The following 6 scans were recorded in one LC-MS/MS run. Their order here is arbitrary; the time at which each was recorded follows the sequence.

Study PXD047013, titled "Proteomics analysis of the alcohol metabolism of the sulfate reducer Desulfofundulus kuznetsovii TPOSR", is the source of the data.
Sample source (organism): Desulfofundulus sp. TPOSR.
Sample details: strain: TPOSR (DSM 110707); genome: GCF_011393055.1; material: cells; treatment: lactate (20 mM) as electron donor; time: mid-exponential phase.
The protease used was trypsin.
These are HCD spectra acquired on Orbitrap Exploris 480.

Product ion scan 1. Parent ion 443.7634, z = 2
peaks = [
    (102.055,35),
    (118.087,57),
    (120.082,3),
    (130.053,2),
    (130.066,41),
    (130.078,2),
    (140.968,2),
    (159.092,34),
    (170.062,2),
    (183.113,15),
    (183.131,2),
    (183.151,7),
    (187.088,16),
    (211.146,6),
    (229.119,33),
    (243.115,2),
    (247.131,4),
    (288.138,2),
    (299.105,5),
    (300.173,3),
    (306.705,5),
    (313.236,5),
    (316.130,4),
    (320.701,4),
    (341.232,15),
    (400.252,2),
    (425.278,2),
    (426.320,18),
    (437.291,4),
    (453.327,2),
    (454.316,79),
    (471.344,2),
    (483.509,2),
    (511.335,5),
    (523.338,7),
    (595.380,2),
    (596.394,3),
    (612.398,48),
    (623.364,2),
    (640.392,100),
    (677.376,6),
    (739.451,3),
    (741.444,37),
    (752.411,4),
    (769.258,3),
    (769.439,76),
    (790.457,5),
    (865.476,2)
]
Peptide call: RAILWEV (confidence 90%)
Assignments:
mz,ion
102.06,immonium E
118.09,y1
159.09,immonium W
229.12,y2-H2O
247.13,y2
288.14,internal WE-CO
300.17,internal LW
313.24,a3
316.13,internal WE
320.70,b5 2+
341.23,b3
426.32,a4
437.29,b4-NH3
454.32,b4
612.40,a5
623.36,b5-NH3
640.39,b5
741.44,a6
752.41,b6-NH3
769.44,b6
RT: 33.7 min

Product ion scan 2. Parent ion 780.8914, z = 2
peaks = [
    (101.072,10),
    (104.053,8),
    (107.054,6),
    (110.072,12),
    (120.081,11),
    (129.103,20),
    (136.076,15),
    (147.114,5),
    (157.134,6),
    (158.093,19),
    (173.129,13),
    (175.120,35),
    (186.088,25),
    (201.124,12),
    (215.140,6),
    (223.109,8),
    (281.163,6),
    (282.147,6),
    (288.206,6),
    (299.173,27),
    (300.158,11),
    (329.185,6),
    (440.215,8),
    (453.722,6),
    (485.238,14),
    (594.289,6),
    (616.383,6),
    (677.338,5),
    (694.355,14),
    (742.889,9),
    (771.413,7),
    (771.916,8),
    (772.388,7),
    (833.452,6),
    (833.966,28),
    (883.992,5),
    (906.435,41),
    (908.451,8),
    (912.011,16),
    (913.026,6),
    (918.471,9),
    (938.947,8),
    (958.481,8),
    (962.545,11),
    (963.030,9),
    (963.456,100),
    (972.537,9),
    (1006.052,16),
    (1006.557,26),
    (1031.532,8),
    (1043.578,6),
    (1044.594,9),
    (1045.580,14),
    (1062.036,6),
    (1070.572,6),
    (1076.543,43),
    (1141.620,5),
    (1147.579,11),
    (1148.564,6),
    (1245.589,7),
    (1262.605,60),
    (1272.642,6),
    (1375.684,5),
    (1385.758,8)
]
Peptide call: NALN(+0.98)ALGPDNIYER (confidence 98%)
Assignments:
mz,ion
136.08,immonium Y
158.09,a2
175.12,y1
186.09,b2
281.16,b3-H2O
282.15,b3-NH3
299.17,b3
300.16,internal ALN(+0.98)
440.22,internal PDNI
453.72,y7 2+
485.24,b5
694.36,y5
906.44,y7
963.46,y8
1076.54,y9
1147.58,y10
1245.59,y11-NH3
1262.61,y11
1375.68,y12
RT: 30.4 min

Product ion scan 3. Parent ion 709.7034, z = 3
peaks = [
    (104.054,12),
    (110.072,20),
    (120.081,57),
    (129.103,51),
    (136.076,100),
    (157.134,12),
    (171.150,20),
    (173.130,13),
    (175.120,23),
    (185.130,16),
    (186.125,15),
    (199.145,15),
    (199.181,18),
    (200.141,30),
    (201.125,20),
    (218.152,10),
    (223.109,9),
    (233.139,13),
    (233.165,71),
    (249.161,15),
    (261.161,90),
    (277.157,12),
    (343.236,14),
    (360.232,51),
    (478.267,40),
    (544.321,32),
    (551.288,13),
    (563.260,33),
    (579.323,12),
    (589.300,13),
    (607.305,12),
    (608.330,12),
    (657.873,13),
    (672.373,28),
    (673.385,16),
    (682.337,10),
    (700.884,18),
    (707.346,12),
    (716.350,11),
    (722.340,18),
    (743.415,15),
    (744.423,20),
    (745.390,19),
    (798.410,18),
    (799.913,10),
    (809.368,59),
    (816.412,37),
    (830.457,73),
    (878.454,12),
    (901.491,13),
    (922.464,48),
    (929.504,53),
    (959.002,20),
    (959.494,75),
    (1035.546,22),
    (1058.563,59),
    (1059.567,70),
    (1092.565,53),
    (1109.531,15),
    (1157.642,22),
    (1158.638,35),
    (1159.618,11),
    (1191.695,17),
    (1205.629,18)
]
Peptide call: KGQ(+0.98)ELGTTIYLISDEPYAK (confidence 90%)
Assignments:
mz,ion
129.10,y1-H2O
136.08,immonium Y
186.13,b2
200.14,y2-H2O
201.13,y2-NH3
218.15,y2
478.27,y4
589.30,y5-H2O
607.31,y5
722.34,y6
798.41,b8-H2O
809.37,y7
816.41,b8
922.46,y8
929.50,b9
1035.55,y9
1092.57,b10
1205.63,b11
RT: 33.0 min

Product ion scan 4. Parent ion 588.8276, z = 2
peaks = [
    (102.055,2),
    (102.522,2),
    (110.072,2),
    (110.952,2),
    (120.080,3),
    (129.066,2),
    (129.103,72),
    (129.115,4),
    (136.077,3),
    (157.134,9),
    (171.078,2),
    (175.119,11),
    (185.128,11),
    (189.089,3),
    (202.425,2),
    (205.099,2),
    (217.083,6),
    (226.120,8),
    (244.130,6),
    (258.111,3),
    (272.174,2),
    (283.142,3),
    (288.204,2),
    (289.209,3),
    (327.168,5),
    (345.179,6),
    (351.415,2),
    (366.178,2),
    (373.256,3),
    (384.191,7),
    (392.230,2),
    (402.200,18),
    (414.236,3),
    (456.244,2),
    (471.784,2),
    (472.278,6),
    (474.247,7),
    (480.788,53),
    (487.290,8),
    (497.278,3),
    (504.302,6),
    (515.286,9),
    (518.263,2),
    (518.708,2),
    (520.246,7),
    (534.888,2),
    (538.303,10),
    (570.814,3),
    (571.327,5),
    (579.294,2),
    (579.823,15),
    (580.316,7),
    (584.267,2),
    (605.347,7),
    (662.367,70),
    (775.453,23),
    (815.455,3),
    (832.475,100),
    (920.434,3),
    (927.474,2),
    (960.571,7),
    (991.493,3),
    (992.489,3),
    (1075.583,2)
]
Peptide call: TDKGIGTMVVR (confidence 99%)
Assignments:
mz,ion
129.12,immonium R
175.12,y1
189.09,a2
217.08,b2
244.13,internal DK
327.17,b3-H2O
345.18,b3
373.26,y3
384.19,b4-H2O
402.20,b4
414.24,internal DKGI
471.78,y9-H2O 2+
472.28,y9-NH3 2+
480.79,y9 2+
487.29,a5
497.28,b5-H2O
504.30,y4
515.29,b5
538.30,y10 2+
579.82,precursor-H2O 2+
580.32,precursor-NH3 2+
605.35,y5
662.37,y6
775.45,y7
815.46,y8-NH3
832.48,y8
960.57,y9
RT: 16.7 min

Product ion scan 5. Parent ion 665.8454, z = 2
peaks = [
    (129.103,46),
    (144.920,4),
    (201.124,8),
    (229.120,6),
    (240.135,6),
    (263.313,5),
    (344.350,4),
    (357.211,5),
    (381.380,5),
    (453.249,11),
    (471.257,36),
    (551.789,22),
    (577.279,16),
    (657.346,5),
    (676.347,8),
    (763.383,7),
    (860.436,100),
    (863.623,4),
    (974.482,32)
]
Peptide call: VEKNPSVGGNMAK (confidence 99%)
Assignments:
mz,ion
129.10,y1-H2O
201.12,a2
229.12,b2
357.21,b3
453.25,b4-H2O
471.26,b4
551.79,y11 2+
577.28,y6
657.35,precursor-NH3 2+
676.35,y7
763.38,y8
860.44,y9
974.48,y10
RT: 9.7 min

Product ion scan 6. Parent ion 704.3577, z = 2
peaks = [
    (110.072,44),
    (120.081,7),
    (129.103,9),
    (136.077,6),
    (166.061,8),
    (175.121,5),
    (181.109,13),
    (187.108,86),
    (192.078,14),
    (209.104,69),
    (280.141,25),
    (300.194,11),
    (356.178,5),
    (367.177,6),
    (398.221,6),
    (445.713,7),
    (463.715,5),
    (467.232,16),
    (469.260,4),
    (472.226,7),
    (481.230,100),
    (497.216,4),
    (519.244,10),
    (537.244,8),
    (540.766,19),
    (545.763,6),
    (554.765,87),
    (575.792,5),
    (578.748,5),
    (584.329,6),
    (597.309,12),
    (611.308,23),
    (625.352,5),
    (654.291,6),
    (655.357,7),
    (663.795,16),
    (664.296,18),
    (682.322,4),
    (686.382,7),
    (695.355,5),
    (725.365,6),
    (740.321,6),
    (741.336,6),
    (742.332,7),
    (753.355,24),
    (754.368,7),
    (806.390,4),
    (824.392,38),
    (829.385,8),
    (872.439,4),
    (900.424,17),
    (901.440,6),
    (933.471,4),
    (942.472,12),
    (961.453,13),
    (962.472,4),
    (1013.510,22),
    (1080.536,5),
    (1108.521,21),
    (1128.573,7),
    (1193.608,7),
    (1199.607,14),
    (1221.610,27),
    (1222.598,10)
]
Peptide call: AHASTEGVAHFLPA (confidence 99%)
Assignments:
mz,ion
110.07,immonium H
120.08,immonium F
181.11,a2
187.11,y2
209.10,b2
280.14,b3
300.19,y3
367.18,b4
398.22,internal HFL
469.26,internal AHFL
472.23,b10-H2O 2+
481.23,b10 2+
545.76,b11-H2O 2+
554.77,b11 2+
611.31,b12 2+
654.29,b7
655.36,y6
695.36,precursor-H2O 2+
725.37,a8
753.36,b8
806.39,b9-H2O
824.39,b9
961.45,b10
1108.52,b11
1128.57,y11
1193.61,a12
1199.61,y12
1221.61,b12
RT: 24.6 min